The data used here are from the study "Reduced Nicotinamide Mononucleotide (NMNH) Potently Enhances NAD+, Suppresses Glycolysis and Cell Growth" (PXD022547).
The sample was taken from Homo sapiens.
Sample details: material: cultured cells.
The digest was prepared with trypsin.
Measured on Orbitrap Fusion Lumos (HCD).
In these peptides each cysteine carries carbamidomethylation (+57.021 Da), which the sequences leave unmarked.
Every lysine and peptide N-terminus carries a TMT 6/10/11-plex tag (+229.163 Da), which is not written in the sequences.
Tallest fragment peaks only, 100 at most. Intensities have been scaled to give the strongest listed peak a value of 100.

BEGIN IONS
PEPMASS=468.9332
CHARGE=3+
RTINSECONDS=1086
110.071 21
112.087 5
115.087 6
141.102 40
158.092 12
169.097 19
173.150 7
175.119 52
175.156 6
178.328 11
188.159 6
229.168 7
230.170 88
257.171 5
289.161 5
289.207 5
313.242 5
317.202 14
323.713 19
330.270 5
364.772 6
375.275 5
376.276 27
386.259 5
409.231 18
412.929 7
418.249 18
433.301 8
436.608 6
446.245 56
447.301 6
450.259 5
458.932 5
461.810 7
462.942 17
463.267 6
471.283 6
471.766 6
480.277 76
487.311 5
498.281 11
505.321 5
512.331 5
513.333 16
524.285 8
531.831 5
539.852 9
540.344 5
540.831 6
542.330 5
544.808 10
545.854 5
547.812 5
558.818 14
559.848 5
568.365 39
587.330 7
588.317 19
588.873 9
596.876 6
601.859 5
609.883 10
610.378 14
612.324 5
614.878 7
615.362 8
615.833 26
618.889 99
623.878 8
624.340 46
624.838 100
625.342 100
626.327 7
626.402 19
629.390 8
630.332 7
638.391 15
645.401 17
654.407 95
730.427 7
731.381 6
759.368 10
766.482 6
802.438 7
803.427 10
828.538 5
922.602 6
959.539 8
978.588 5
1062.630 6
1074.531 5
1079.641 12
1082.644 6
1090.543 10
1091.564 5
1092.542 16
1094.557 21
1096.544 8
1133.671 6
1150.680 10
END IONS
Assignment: SEPSEKGGR [very strong, 99%]
PTMs: only the fixed ones; Molecular formula: C53[13C]8H103N15[15N]2O20; Calculated mass: 1403.7774 Da; Intensity explained: 28%; Backbone bonds with an ion: 7 of 8; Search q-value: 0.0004; Neutral mass: 1403.778 Da
Labelled peaks: 175.119 (y1) | 289.161 (y3) | 323.713 (y4(2+)) | 959.539 (y7) | 480.277 (y7(2+)) | 317.202 (b1) | 446.245 (b2) | 630.332 (b4) | 759.368 (b5) | 558.818 (b6(2+)) | 587.330 (b7(2+)) | 615.833 (b8(2+)) | 158.092 (y1-NH3) | 629.390 (y4-NH3) | 471.766 (y7-NH3(2+)) | 612.324 (b4-H2O) | 289.207 (a1) | 418.249 (a2) | 731.381 (a5) | 112.087 (R-NH3 immonium) | 230.170 (intact tag)